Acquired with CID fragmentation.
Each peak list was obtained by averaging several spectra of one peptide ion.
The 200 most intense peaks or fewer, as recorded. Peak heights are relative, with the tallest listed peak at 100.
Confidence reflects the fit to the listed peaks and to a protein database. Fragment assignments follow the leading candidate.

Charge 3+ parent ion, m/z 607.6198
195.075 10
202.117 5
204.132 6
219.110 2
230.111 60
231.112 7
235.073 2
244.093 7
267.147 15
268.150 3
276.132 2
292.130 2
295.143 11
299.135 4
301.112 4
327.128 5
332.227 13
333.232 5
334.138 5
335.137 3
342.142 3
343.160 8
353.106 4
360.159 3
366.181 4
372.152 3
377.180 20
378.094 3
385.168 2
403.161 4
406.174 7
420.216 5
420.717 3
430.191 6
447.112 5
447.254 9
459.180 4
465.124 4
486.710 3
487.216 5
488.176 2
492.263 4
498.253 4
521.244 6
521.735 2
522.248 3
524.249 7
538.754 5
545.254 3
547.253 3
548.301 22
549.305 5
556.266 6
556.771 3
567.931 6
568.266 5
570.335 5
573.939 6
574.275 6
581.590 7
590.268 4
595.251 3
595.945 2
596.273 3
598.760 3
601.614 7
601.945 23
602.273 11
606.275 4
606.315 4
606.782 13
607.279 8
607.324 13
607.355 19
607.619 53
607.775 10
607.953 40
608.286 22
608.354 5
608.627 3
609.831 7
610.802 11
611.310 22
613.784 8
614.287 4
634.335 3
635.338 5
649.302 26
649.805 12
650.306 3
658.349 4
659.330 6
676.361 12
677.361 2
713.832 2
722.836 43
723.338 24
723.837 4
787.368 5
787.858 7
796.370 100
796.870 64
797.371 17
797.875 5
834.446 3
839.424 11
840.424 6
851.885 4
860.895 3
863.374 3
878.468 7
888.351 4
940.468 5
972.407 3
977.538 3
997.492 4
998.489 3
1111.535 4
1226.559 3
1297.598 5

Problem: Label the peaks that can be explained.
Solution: 796.370 [y14^2], 796.870 [y14^2 M+1], 230.111 [b2], 607.619 [p^3], 722.836 [y13^2], 607.953 [p^3 M+1], 649.302 [y12^2], 723.338 [y13^2 M+1], 601.945 [p-NH3^3], 608.286 [p^3 M+2], 548.301 [y5], 377.180 [b3], 797.371 [y14^2 M+2], 267.147 [internal-FF-CO], 332.227 [y3], 649.805 [y12^2 M+1], 676.361 [y6], 295.143 [internal-FF], 602.273 [p-NH3^3 M+1], 839.424 [y7], 447.254 [y4], 613.784 [y11^2], 231.112 [b2 M+1], 601.614 [p-H2O^3], 787.858 [y14-NH3^2], 524.249 [b4], 573.939 [y15^3], 659.330 [y6-NH3], 556.266 [y10^2], 574.275 [y15^3 M+1], 204.132 [y2], 840.424 [y7 M+1], 334.138 [internal-FAD], 797.875 [y14^2 M+3], 202.117 [a2], 549.305 [y5 M+1], 787.368 [y14-H2O^2], 1297.598 [y12], 333.232 [y3 M+1], 940.468 [y8], 420.216 [y7^2], 997.492 [y9], 366.181 [internal-FFA], 723.837 [y13^2 M+2], 614.287 [y11^2 M+1], 851.885 [y15-NH3^2], 1111.535 [y10], 301.112 [internal-ADN], 658.349 [y6-H2O], 420.717 [y7^2 M+1], 1226.559 [y11], 556.771 [y10^2 M+1], 650.306 [y12^2 M+2], 268.150 [internal-FF-CO M+1], 998.489 [y9 M+1], 608.627 [p^3 M+3], 863.374 [b8-H2O], 276.132 [internal-QF], 677.361 [y6 M+1], 292.130 [internal-YQ], 219.110 [internal-FA], 713.832 [y13-H2O^2]

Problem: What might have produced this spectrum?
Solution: TQFFADNGTYQTDKGK
Probability: 0.99
Runners-up: n/a